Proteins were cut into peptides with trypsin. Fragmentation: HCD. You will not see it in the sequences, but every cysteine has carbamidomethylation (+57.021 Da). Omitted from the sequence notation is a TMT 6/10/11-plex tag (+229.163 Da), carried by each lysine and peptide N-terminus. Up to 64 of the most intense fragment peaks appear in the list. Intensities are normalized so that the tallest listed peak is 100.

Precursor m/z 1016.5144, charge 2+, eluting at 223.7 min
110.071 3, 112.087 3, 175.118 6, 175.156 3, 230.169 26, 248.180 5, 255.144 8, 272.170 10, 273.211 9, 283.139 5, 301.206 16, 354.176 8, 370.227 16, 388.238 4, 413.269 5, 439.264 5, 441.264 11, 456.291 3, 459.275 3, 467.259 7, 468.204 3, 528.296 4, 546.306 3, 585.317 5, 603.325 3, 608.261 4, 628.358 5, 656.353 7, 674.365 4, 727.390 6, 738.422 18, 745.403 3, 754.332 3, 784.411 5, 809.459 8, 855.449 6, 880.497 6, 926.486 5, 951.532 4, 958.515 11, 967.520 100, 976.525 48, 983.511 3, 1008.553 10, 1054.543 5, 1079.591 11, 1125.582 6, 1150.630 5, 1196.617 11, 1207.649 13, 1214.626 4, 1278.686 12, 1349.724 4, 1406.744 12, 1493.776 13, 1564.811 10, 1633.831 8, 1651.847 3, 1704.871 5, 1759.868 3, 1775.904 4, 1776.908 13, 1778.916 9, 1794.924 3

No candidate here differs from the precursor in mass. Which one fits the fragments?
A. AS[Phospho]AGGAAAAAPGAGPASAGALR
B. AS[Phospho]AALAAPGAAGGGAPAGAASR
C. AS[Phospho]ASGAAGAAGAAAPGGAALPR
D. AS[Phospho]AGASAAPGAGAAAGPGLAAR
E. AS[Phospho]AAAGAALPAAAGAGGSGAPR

C fits best. Ion types: b and y; matched: 5 for A, 5 for B, 19 for C, 8 for D and 6 for E.

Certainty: 0.99
Assignments:
112.087,imm(R-NH3)
175.118,y1
230.169,intact tag
255.144,y2-NH3
272.170,y2
273.211,a1
283.139,internal APGG
301.206,b1
354.176,internal PGGAA
370.227,b2-H3PO4
439.264,y4-NH3
441.264,b3-H3PO4
456.291,y4
467.259,internal PGGAAL
468.204,b2
528.296,b4-H3PO4
585.317,b5-H3PO4
608.261,b4-H2O
656.353,b6-H3PO4
727.390,b7-H3PO4
738.422,y8
754.332,b6
784.411,b8-H3PO4
809.459,y9
855.449,b9-H3PO4
880.497,y10
926.486,b10-H3PO4
951.532,y11
967.520,p-H3PO4^2+
983.511,b11-H3PO4
1008.553,y12
1054.543,b12-H3PO4
1079.591,y13
1125.582,b13-H3PO4
1150.630,y14
1196.617,b14-H3PO4
1207.649,y15
1278.686,y16
1349.724,y17
1406.744,y18
1493.776,y19
1564.811,y20
1633.831,y21-H3PO4